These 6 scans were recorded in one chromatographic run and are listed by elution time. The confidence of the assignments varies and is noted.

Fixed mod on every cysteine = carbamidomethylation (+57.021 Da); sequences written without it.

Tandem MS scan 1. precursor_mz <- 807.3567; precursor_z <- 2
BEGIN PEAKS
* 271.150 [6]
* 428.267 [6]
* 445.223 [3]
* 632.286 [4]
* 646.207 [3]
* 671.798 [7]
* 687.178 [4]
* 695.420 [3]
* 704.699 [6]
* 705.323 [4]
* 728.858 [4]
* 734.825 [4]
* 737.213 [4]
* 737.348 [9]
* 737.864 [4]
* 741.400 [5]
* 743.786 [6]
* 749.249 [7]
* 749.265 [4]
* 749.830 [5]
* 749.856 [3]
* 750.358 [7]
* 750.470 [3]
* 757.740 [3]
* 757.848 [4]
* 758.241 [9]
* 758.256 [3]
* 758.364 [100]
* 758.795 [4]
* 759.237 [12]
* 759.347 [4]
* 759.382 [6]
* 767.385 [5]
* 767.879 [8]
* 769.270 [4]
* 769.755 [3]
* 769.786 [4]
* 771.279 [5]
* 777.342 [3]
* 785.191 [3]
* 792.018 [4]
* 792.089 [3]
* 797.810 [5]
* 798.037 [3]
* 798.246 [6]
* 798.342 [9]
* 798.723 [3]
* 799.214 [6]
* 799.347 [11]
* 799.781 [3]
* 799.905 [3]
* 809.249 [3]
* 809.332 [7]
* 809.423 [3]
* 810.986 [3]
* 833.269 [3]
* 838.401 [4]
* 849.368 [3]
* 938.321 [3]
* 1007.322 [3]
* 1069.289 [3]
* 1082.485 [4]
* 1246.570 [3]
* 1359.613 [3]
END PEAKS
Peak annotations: 271.150: b2, 428.267: y3, 445.223: b4, 741.400: y6, 758.364: precursor-H3PO4(2+), 798.342: precursor-H2O(2+), 1359.613: y13-H3PO4
Plausible peptides:
1. RNSSSSSS[+79.9663]PSERPR	55%
2. RNSSSSS[+79.9663]SPSERPR	15%
3. RNSSSS[+79.9663]SSPSERPR	10%
4. RNSSS[+79.9663]SSSPSERPR	10%
The doubt is over which residue is modified.

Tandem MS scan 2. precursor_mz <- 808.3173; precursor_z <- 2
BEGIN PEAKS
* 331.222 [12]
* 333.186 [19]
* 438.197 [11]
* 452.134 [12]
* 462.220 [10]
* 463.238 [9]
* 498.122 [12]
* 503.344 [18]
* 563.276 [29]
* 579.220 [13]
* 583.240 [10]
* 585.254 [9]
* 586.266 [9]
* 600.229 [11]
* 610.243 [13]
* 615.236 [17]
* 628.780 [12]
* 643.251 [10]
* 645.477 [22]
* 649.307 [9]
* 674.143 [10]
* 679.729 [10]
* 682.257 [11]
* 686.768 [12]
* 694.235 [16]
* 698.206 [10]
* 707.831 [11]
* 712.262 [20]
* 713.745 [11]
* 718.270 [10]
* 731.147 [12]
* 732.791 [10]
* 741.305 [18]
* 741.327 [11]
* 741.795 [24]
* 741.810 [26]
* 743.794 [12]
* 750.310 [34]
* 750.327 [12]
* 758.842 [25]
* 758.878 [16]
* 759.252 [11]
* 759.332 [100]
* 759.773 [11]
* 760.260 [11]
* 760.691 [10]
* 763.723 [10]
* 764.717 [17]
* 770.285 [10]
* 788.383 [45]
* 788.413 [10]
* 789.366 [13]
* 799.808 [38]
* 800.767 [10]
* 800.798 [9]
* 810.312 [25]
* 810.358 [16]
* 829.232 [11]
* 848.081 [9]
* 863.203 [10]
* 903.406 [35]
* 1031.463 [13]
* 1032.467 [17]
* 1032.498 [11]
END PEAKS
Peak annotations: 333.186: y3, 462.220: y4, 498.122: int SS[+79.9663]QD, 563.276: y5, 615.236: b6-H3PO4, 643.251: y11(2+), 686.768: y12(2+), 743.794: y13(2+), 759.332: precursor-H3PO4(2+), 788.383: y7, 799.808: precursor-NH3(2+), 903.406: y8, 1031.463: y9, 1032.467: y9+i
Plausible peptides:
1. ENSSS[+79.9663]QDPQTEGTR	45%
2. ENSS[+79.9663]SQDPQTEGTR	40%
3. ENS[+79.9663]SSQDPQTEGTR	10%
The doubt is over which residue is modified.

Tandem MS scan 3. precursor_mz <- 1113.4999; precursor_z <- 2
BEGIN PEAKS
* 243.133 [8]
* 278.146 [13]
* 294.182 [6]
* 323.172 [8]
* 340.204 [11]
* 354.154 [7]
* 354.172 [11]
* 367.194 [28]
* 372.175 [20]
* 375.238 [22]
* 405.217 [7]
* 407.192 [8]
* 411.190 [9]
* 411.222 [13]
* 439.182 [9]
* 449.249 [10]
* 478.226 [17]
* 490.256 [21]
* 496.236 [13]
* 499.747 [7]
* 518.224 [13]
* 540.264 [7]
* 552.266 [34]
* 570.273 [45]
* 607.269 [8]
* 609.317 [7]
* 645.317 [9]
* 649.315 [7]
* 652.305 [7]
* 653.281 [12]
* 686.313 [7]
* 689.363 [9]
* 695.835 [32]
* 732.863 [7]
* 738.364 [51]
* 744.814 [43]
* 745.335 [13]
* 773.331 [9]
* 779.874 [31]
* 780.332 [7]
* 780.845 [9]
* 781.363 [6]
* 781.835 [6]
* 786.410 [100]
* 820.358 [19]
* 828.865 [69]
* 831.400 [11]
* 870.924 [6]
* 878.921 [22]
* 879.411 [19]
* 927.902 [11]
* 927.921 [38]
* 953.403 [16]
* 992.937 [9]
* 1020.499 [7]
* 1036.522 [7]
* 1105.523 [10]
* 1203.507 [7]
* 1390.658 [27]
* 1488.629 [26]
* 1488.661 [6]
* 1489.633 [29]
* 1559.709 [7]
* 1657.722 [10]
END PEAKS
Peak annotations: 243.133: b2, 354.172: b3-H2O, 367.194: int PTPA, 372.175: b3, 375.238: y3, 439.182: int STSY, 490.256: y4, 552.266: b5-H2O, 570.273: b5, 649.315: b6-H2O, 689.363: y6, 695.835: y13-H3PO4(2+), 738.364: b7, 744.814: y13(2+), 779.874: y15-H3PO4(2+), 780.332: y14(2+), 786.410: y7, 820.358: y15-NH3(2+), 828.865: y15(2+), 878.921: y17-H3PO4(2+), 927.921: y17(2+), 953.403: y8, 1105.523: y10-H3PO4, 1203.507: y10, 1390.658: y13-H3PO4, 1488.629: y13, 1489.633: y13+i
Plausible peptides:
1. LEEPTPAPSTSYS[+79.9663]PQADSLR	98%

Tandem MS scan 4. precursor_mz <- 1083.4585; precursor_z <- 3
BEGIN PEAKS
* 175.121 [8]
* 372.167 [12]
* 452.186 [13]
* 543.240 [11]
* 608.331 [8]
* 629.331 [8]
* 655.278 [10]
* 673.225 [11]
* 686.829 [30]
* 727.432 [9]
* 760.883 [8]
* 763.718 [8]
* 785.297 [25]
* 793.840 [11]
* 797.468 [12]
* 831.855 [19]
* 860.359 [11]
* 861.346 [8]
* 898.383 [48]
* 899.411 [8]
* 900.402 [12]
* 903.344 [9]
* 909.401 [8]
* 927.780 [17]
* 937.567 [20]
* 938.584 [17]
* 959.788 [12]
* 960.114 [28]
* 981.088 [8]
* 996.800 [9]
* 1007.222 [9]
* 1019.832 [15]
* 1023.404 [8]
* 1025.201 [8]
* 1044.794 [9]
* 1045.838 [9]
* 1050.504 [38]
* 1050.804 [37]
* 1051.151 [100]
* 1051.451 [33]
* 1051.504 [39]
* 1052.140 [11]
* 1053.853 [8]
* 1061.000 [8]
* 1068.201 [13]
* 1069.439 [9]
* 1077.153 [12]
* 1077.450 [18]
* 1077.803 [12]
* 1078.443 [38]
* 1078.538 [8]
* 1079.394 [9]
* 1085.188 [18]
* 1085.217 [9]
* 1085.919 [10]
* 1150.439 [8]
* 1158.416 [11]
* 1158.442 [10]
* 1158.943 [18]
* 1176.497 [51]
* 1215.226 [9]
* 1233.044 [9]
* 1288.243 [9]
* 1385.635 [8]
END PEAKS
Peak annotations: 175.121: y1, 372.167: y6(2+), 452.186: y7(2+), 543.240: y4, 785.297: b6, 793.840: b14(2+), 831.855: y14(2+), 860.359: y15(2+), 898.383: b7, 903.344: y7, 1050.804: precursor-H3PO4(3+), 1077.450: precursor-H2O(3+), 1077.803: precursor-NH3(3+)
Plausible peptides:
1. RCSS[+79.9663]TLLPGAYENGPEEGTFVCAEHCAR	40%
2. RCS[+79.9663]STLLPGAYENGPEEGTFVCAEHCAR	35%
3. RCSST[+79.9663]LLPGAYENGPEEGTFVCAEHCAR	15%
The doubt is over which residue is modified.

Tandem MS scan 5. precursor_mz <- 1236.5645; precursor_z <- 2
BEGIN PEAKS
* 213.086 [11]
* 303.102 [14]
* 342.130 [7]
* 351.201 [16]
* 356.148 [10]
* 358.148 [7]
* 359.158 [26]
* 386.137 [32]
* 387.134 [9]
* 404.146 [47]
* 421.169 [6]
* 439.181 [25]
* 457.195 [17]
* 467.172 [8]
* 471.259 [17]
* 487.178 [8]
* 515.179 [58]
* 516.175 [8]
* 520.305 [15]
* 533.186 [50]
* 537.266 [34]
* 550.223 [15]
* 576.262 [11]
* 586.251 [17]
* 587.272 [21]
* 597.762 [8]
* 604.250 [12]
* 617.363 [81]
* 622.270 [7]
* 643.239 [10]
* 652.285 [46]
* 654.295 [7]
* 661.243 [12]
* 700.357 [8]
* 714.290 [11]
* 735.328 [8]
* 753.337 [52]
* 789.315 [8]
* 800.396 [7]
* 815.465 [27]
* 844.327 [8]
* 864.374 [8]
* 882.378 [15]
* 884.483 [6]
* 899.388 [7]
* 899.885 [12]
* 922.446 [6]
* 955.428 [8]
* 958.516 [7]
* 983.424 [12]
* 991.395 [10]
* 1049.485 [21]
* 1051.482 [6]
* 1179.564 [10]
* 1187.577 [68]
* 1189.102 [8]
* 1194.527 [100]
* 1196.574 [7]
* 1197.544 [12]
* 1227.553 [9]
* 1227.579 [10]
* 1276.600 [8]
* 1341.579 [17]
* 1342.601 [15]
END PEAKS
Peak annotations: 359.158: b3, 471.259: int PPYL, 520.305: y4, 587.272: b5, 617.363: y5, 700.357: b6, 815.465: y7, 884.483: y8-H3PO4, 1049.485: b9, 1187.577: precursor-H3PO4(2+), 1197.544: y11, 1227.553: precursor-H2O(2+)
Plausible peptides:
1. RSDLDLGYEPEGSAS[+79.9663]PTPPYLK	75%
2. RSDLDLGYEPEGS[+79.9663]ASPTPPYLK	15%
The doubt is over which residue is modified.

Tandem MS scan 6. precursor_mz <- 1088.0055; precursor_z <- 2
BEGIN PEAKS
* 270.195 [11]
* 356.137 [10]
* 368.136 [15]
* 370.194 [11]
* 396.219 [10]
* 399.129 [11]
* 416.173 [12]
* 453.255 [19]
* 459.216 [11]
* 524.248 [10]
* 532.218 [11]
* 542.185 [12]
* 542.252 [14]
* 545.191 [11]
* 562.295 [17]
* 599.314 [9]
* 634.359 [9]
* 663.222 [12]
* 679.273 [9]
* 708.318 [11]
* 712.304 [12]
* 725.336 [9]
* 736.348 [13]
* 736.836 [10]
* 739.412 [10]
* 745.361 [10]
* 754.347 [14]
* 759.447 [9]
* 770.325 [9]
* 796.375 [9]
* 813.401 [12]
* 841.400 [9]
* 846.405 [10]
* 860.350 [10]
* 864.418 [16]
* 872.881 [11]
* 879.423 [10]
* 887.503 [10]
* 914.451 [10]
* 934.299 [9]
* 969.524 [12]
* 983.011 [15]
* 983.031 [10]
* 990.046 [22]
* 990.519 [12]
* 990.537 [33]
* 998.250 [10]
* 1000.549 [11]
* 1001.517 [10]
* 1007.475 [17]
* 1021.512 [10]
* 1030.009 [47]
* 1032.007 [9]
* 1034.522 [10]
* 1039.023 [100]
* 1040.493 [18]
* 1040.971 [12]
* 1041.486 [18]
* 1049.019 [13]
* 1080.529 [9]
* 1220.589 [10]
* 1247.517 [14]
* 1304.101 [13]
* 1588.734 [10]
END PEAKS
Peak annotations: 270.195: b2, 453.255: b5-H3PO4, 562.295: y6, 841.400: y17(2+), 1039.023: precursor-H3PO4(2+)
Plausible peptides:
1. LRGS[+79.9663]GPLLS[+79.9663]DSGSLLATGSAR	20%
2. LRGS[+79.9663]GPLLSDS[+79.9663]GSLLATGSAR	15%
3. LRGS[+79.9663]GPLLSDSGS[+79.9663]LLATGSAR	10%
The doubt is over which residue is modified.

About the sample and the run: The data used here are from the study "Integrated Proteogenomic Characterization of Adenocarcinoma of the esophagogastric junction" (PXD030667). The sample was sourced from Homo sapiens. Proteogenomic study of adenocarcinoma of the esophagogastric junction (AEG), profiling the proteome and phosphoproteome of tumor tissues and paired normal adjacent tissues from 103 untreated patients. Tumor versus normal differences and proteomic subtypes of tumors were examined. The proteins had been digested by trypsin. Which instrument? autoflex.